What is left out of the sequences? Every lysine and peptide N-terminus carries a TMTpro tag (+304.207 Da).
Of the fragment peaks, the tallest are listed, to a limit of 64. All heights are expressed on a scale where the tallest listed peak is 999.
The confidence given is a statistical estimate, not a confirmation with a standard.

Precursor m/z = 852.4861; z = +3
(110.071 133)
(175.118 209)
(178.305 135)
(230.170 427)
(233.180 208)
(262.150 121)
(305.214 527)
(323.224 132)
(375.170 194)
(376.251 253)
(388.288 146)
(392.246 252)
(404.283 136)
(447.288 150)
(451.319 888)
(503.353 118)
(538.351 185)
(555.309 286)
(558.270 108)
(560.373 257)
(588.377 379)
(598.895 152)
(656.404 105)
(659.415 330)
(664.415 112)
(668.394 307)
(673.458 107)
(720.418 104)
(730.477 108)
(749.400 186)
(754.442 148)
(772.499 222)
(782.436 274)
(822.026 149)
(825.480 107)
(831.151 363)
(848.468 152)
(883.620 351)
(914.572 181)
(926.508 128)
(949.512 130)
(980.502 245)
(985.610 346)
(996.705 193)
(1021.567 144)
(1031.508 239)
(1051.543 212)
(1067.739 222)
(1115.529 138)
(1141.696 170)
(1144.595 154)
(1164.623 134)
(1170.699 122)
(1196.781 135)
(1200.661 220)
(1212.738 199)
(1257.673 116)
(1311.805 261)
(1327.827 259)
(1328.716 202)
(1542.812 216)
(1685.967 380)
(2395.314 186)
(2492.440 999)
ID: SYLNM[+15.9949]DAIMEAIKK (prob. 99%)
PTMs: oxidation on M5
Monoisotopic mass: 2554.4321 Da
Error: +1.7 ppm
Matched intensity: 37%
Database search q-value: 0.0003
Protein match: Propionyl-CoA carboxylase alpha chain, mitochondrial (Pcca, Q91ZA3)
Position in protein: 116-129
Organism: Mus musculus
Neutral mass: 2554.436 Da
Assigned peaks: 305.214 tag ion, 375.170 LNM[+15.9949] internal, 392.246 b1, 451.319 y1, 555.309 b2, 598.895 y5++, 664.415 y6++, 668.394 b3, 754.442 a4, 782.436 b4, 831.151 precursor-CH4SO+++, 883.620 y2, 980.502 b6-CH4SO, 996.705 y3, 1051.543 b7-CH4SO, 1067.739 y4, 1115.529 b7, 1164.623 b8-CH4SO, 1196.781 y5, 1327.827 y6

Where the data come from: The sample is from Mus musculus. Sample details: strain: C57BL/6J; genotype: wild type; mixed in run: ages 6, 15, 24 and 30 months. Digest: trypsin. Instrument: Orbitrap Fusion Lumos.